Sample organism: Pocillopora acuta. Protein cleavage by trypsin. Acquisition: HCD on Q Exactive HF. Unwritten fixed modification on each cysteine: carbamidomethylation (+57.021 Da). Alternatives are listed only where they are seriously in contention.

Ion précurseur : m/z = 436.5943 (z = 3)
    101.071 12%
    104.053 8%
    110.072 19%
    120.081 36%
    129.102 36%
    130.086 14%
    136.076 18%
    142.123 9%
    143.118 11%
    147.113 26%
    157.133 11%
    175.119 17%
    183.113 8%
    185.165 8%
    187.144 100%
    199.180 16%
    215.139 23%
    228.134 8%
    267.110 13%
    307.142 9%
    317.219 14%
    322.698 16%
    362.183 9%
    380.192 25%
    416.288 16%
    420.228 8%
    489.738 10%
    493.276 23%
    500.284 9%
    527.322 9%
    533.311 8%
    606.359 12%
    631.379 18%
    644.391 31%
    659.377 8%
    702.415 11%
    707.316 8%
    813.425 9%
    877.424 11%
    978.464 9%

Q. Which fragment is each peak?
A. {"y1": 147.113, "y3": 317.219, "y4": 416.288, "y6": 631.379, "y7": 702.415, "b2": 267.110, "b3": 380.192, "b4": 493.276, "b5": 606.359, "y1-H2O": 129.102, "y1-NH3": 130.086, "y5-NH3": 527.322, "b3-H2O": 362.183, "immonium Q": 101.071, "immonium H": 110.072}

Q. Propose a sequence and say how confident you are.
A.
* EHLLLASQVGIK 99%

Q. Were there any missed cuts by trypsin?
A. The peptide contains none.

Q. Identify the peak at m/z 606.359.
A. The ion at m/z 606.359 is b5, corresponding to the first 5 residues (EHLLL), charge 1+.